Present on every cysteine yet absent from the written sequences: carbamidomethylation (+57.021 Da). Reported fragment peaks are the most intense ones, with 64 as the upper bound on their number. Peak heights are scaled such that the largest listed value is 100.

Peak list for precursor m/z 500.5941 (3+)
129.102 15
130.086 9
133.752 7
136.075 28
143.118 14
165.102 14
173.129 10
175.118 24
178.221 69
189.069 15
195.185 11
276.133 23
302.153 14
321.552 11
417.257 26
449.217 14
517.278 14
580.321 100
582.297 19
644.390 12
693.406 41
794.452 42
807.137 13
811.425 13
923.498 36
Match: MGIFQETLYK[GG]R [confident, 99%]
Mods: a diglycine remnant of ubiquitin on K10; Monoisotopic mass: 1498.7602 Da; Explained intensity: 64%; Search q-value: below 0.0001; Residues the ladder does not order: M1-G2
Peaks accounted for:
580.321: y3
794.452: y5
693.406: y4
923.498: y6
136.075: immonium Y
417.257: y2
175.118: y1
276.133: internal-FQ
189.069: b2
517.278: y7-H2O²⁺
449.217: b4
302.153: b3

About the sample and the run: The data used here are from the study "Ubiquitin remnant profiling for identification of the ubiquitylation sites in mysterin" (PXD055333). Source species: Homo sapiens. Experimental condition: strain: HEK293T; material: cells; genotype: mysterin RING finger mutant (H4014N) overexpression; extract: K-ε-GG ubiquitin remnant peptide enrichment. Digestion was done with trypsin. MS2 spectra: HCD, acquired on Orbitrap Fusion Lumos.